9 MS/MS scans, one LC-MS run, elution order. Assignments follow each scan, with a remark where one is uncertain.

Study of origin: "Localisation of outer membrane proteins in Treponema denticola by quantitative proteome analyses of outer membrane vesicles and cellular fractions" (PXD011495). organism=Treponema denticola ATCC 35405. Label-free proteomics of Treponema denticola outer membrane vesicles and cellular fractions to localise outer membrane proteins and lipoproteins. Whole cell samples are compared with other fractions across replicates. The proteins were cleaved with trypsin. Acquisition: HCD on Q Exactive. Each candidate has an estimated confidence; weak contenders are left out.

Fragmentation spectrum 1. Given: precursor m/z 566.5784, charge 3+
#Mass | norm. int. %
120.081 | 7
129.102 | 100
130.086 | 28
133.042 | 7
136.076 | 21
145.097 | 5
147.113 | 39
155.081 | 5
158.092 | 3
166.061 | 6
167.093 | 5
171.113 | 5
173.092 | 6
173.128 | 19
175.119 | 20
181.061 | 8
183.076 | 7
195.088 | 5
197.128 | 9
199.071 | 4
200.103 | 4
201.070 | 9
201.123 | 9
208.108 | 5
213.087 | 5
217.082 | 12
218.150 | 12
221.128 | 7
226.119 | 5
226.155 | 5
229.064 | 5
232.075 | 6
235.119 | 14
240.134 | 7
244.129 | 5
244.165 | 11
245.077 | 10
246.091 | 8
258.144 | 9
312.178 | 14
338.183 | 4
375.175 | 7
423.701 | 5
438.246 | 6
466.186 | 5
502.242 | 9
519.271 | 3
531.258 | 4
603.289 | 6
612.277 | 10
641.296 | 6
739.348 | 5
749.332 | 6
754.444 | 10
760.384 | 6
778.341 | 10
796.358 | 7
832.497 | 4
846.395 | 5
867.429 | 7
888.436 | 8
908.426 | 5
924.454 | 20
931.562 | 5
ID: MNMDSGHGGATGRYDK with an M+1 precursor [strong, 90%]
Ions assigned: 129.102 = y1-H2O, 130.086 = y1-NH3, 136.076 = Y immonium, 147.113 = y1, 229.064 = b2-NH3, 244.129 = y2-H2O, 246.091 = b2, 531.258 = y10^2, 603.289 = y12^2, 867.429 = y8, 924.454 = y9

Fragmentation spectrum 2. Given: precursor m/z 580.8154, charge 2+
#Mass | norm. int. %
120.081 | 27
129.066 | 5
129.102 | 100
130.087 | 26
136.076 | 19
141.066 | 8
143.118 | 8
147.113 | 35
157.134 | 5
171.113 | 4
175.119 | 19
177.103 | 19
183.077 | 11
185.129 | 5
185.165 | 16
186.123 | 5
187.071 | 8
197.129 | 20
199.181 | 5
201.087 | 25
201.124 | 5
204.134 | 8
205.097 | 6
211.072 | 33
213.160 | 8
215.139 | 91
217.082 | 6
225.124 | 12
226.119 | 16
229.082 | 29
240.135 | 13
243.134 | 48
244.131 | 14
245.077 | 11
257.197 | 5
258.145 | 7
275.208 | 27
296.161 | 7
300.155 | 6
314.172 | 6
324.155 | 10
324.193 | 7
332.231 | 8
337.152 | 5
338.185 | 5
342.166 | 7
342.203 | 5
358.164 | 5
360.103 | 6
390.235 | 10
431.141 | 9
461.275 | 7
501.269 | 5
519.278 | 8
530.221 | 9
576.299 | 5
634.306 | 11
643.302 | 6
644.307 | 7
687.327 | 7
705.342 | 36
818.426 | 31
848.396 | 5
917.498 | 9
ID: ELVLADEDKK with an M+1 precursor [very strong, 99%]
Ions assigned: 129.102 = y1-H2O, 130.087 = y1-NH3, 147.113 = y1, 215.139 = a2, 225.124 = b2-H2O, 243.134 = b2, 257.197 = y2-H2O, 275.208 = y2, 300.155 = internal LAD, 324.193 = b3-H2O, 342.203 = b3, 360.103 = internal DED, 390.235 = y3, 431.141 = internal ADED, 501.269 = y4-H2O, 519.278 = y4, 634.306 = y5, 687.327 = y6-H2O, 705.342 = y6, 818.426 = y7, 917.498 = y8

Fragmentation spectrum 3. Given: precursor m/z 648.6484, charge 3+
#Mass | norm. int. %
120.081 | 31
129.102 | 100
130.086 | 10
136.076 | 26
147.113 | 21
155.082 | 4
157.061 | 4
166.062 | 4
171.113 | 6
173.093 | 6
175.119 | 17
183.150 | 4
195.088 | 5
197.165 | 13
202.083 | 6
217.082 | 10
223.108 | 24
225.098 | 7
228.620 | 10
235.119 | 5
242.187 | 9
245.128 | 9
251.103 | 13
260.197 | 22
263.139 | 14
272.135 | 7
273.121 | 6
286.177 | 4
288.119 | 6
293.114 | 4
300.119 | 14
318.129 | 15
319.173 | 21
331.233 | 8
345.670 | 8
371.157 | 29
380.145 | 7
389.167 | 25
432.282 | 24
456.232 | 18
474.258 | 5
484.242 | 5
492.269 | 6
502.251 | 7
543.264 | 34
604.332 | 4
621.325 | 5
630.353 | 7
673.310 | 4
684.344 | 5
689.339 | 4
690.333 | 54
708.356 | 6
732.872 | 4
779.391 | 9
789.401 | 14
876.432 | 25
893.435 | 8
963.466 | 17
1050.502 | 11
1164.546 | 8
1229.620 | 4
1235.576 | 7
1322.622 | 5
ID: KISYESANSSSVFSHGSR with an M+1 precursor [very strong, 99%]
Ions assigned: 120.081 = F immonium, 136.076 = Y immonium, 175.119 = y1, 195.088 = internal HG, 202.083 = internal NS, 217.082 = internal ES, 223.108 = internal SY-CO, 225.098 = internal SH, 228.620 = y4^2, 242.187 = b2, 251.103 = internal SY, 272.135 = y5^2, 273.121 = internal SAN, 288.119 = internal ESA, 293.114 = internal YE, 319.173 = y3, 345.670 = y6^2, 380.145 = internal SYE, 456.232 = y4, 543.264 = y5, 621.325 = b5, 673.310 = y6-NH3, 690.333 = y6, 708.356 = b6, 779.391 = b7, 789.401 = y7, 876.432 = y8, 893.435 = b8, 963.466 = y9, 1050.502 = y10, 1164.546 = y11, 1235.576 = y12, 1322.622 = y13

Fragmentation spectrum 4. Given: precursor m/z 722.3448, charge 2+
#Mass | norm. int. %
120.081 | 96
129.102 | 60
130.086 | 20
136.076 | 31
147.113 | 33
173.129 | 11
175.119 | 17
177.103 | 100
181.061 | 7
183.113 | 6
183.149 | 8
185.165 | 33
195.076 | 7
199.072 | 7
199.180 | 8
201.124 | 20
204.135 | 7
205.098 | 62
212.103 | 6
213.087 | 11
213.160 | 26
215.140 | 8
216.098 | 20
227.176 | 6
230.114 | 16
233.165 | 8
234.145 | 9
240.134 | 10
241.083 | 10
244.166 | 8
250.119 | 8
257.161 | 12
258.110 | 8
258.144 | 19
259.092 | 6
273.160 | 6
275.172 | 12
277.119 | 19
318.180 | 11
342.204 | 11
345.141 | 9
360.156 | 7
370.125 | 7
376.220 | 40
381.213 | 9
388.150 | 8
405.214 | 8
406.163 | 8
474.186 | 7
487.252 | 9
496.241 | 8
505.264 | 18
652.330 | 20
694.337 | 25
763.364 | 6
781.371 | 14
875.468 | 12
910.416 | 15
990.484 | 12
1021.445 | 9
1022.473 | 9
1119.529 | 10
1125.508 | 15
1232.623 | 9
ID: GFLSQEEFETQK with an M+1 precursor [very strong, 99%]
Ions assigned: 120.081 = F immonium, 129.102 = y1-H2O, 130.086 = y1-NH3, 147.113 = y1, 173.129 = internal LS-CO, 177.103 = a2, 183.113 = internal LS-H2O, 201.124 = internal LS, 205.098 = b2, 212.103 = internal TQ-H2O, 216.098 = internal SQ, 230.114 = internal TQ, 241.083 = internal EE-H2O, 257.161 = y2-H2O, 258.110 = internal QE, 258.144 = y2-NH3, 259.092 = internal EE, 275.172 = y2, 277.119 = internal EF, 318.180 = b3, 345.141 = internal SQE, 376.220 = y3, 388.150 = internal EEF-H2O, 405.214 = b4, 406.163 = internal EEF, 474.186 = internal SQEE, 487.252 = y4-H2O, 505.264 = y4, 652.330 = y5, 763.364 = y6-H2O, 781.371 = y6, 910.416 = y7, 1021.445 = y8-NH3, 1125.508 = y9

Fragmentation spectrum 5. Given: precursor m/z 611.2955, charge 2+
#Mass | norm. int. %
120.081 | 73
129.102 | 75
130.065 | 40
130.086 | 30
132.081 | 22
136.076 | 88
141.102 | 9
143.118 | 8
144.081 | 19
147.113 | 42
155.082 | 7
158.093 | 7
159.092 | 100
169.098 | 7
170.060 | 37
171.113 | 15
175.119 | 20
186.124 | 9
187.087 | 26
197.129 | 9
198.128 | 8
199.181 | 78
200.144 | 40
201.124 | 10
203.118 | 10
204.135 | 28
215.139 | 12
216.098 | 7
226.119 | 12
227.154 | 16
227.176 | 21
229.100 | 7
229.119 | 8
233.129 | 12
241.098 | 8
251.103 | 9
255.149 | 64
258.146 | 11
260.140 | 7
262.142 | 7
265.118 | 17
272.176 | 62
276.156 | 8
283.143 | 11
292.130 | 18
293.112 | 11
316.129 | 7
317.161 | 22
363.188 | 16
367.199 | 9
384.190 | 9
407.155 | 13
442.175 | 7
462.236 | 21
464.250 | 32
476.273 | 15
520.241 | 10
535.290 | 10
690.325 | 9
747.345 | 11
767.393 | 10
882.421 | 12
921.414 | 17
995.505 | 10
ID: WLSSGPMWEK with an M+1 precursor [strong, 95%]
Ions assigned: 129.102 = y1-H2O, 130.086 = y1-NH3, 147.113 = y1, 159.092 = W immonium, 258.146 = y2-H2O, 272.176 = a2, 276.156 = y2, 462.236 = y3, 690.325 = y5, 747.345 = y6, 921.414 = y8

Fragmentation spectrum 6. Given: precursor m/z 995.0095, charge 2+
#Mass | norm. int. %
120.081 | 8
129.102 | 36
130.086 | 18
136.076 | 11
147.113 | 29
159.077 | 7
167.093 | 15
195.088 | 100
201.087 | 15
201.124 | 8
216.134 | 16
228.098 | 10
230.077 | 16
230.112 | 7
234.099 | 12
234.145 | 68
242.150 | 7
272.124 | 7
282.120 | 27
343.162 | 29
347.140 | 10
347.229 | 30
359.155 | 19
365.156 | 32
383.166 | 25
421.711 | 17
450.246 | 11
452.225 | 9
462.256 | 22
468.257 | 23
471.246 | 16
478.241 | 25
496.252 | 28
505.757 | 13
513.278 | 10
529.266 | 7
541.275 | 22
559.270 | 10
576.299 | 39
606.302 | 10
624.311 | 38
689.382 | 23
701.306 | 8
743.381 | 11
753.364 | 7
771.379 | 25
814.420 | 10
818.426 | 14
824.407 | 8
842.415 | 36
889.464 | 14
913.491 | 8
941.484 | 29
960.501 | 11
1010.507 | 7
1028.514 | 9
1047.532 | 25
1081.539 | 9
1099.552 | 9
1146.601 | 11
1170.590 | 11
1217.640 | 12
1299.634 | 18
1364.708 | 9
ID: HGSTIQFAVSAAEINDLSK with an M+1 precursor [very strong, 99%]
Ions assigned: 120.081 = F immonium, 129.102 = y1-H2O, 130.086 = y1-NH3, 147.113 = y1, 159.077 = internal SA, 167.093 = a2, 195.088 = b2, 201.087 = internal AE, 201.124 = internal LS, 216.134 = y2-H2O, 230.077 = internal ND, 230.112 = internal SAA, 234.145 = y2, 242.150 = internal IQ, 272.124 = internal AAE, 282.120 = b3, 343.162 = internal IND, 347.229 = y3, 359.155 = internal SAAE, 365.156 = b4-H2O, 383.166 = b4, 462.256 = y4, 468.257 = a5, 471.246 = b9^2, 478.241 = b5-H2O, 496.252 = b5, 505.757 = b10-H2O^2, 541.275 = b11-H2O^2, 559.270 = y5-NH3, 576.299 = y5, 606.302 = b6-H2O, 624.311 = b6, 689.382 = y6, 743.381 = a7, 753.364 = b7-H2O, 771.379 = b7, 814.420 = a8, 818.426 = y7, 824.407 = b8-H2O, 842.415 = b8, 889.464 = y8, 913.491 = a9, 941.484 = b9, 960.501 = y9, 1010.507 = b10-H2O, 1028.514 = b10, 1047.532 = y10, 1081.539 = b11-H2O, 1099.552 = b11, 1146.601 = y11, 1170.590 = b12, 1217.640 = y12, 1299.634 = b13, 1364.708 = y13

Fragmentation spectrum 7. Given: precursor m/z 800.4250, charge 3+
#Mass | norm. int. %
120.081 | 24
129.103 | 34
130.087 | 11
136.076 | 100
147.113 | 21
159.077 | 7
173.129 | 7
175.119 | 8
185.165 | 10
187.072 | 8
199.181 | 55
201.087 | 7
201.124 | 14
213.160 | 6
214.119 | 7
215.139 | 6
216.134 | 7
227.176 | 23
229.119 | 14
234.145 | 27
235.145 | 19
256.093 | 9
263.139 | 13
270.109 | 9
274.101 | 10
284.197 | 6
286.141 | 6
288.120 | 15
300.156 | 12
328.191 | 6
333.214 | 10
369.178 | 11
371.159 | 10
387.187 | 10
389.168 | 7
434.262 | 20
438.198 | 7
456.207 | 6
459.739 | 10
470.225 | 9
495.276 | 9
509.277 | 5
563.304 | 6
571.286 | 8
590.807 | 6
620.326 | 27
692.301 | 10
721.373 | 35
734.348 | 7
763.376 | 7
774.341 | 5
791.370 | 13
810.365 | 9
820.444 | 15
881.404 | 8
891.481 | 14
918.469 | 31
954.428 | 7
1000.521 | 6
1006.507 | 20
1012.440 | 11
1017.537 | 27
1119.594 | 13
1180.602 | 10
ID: IIGYKDNNVYVIDAVTGETVSK with an M+1 precursor [very strong, 99%]
Ions assigned: 129.103 = y1-H2O, 130.087 = y1-NH3, 136.076 = Y immonium, 147.113 = y1, 159.077 = internal TG, 173.129 = internal VT-CO, 185.165 = internal VI-CO, 187.072 = internal DA, 199.181 = a2, 201.124 = internal VT, 213.160 = internal VI, 214.119 = internal NV, 216.134 = y2-H2O, 227.176 = b2, 229.119 = internal ID, 234.145 = y2, 235.145 = internal VY-CO, 263.139 = internal VY, 270.109 = internal TGE-H2O, 284.197 = b3, 286.141 = internal DAV, 288.120 = internal TGE, 300.156 = internal IDA, 333.214 = y3, 387.187 = internal DAVT, 389.168 = internal TGET, 434.262 = y4, 459.739 = b8^2, 509.277 = b9^2, 563.304 = y5, 590.807 = b10^2, 620.326 = y6, 721.373 = y7, 820.444 = y8, 891.481 = y9, 918.469 = b8, 1000.521 = b9-NH3, 1006.507 = y10, 1017.537 = b9, 1119.594 = y11, 1180.602 = b10

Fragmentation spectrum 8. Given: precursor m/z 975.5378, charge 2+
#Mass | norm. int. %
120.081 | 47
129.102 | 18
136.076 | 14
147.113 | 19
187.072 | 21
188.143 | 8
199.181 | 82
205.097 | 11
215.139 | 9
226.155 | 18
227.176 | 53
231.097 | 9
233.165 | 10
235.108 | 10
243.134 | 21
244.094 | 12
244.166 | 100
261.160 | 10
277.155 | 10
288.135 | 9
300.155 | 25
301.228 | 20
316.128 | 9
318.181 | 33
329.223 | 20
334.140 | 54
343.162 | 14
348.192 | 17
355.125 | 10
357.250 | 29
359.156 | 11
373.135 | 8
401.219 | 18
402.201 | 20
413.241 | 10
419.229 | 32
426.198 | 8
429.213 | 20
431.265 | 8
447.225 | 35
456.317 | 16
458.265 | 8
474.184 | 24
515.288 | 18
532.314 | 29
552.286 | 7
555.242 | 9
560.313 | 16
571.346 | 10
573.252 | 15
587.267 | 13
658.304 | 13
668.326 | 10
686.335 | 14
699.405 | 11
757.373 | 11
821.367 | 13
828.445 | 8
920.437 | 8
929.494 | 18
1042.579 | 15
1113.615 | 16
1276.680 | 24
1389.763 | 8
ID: LLEGFIYALTEQDVLPK with an M+1 precursor [very strong, 99%]
Ions assigned: 120.081 = F immonium, 129.102 = y1-H2O, 136.076 = Y immonium, 147.113 = y1, 187.072 = internal EG, 199.181 = a2, 205.097 = internal GF, 215.139 = internal LT, 226.155 = y2-H2O, 227.176 = b2, 231.097 = internal TE, 233.165 = internal FI-CO, 235.108 = internal YA, 243.134 = internal LE, 244.094 = internal QD, 244.166 = y2, 261.160 = internal FI, 277.155 = internal IY, 300.155 = internal LEG, 316.128 = internal EGF-H2O, 318.181 = internal GFI, 334.140 = internal EGF, 343.162 = internal QDV, 348.192 = internal IYA, 355.125 = internal EQD-H2O, 357.250 = y3, 359.156 = internal TEQ, 373.135 = internal EQD, 413.241 = b4, 447.225 = internal LEGF, 456.317 = y4, 474.184 = internal TEQD, 532.314 = a5, 560.313 = b5, 571.346 = y5, 699.405 = y6, 828.445 = y7, 929.494 = y8, 1042.579 = y9, 1113.615 = y10, 1276.680 = y11, 1389.763 = y12

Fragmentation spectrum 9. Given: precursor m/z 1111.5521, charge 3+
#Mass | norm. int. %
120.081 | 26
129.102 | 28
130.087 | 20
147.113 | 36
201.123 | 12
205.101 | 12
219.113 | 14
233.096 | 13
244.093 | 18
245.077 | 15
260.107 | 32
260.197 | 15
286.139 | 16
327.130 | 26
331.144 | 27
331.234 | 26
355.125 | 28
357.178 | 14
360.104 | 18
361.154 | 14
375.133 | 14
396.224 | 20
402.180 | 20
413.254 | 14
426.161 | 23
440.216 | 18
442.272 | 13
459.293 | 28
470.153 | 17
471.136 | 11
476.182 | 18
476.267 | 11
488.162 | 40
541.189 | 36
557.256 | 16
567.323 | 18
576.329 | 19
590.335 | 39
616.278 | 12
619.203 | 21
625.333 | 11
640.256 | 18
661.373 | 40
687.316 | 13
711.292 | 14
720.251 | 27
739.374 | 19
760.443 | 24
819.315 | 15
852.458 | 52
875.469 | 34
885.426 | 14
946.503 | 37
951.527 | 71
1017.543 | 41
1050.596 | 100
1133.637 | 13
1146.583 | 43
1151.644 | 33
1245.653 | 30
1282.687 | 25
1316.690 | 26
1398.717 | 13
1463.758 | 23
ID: KGINPDNIVVTMQDEDVFAVEAADVAMQAIK with an M+1 precursor [weak, 60%] or KGINPDNIVVTMQ(+0.98)DEDVFAVEAADVAMQAIK [very weak, 30%]
The extra dalton could be deamidation or an isotope peak.
Ions assigned for the leading candidate: 120.081 = F immonium, 129.102 = y1-H2O, 130.087 = y1-NH3, 147.113 = y1, 201.123 = internal VT, 205.101 = internal TM-CO, 219.113 = internal FA, 233.096 = internal TM, 244.093 = internal QD, 245.077 = internal DE, 260.107 = internal MQ, 260.197 = y2, 286.139 = internal ADV, 327.130 = internal NPD, 331.144 = internal AMQ, 331.234 = y3, 357.178 = internal AADV, 360.104 = internal DED, 361.154 = internal TMQ, 375.133 = internal MQD, 396.224 = b4-NH3, 402.180 = internal AMQA, 413.254 = b4, 440.216 = internal INPD, 459.293 = y4, 476.182 = internal TMQD, 476.267 = b9^2, 488.162 = internal QDED, 567.323 = b11-H2O^2, 576.329 = b11^2, 590.335 = y5, 625.333 = b6, 661.373 = y6, 739.374 = b7, 760.443 = y7, 852.458 = b8, 875.469 = y8, 885.426 = b16^2, 946.503 = y9, 951.527 = b9, 1017.543 = y10, 1050.596 = b10, 1133.637 = b11-H2O, 1146.583 = y11, 1151.644 = b11, 1245.653 = y12, 1282.687 = b12, 1316.690 = y13, 1463.758 = y14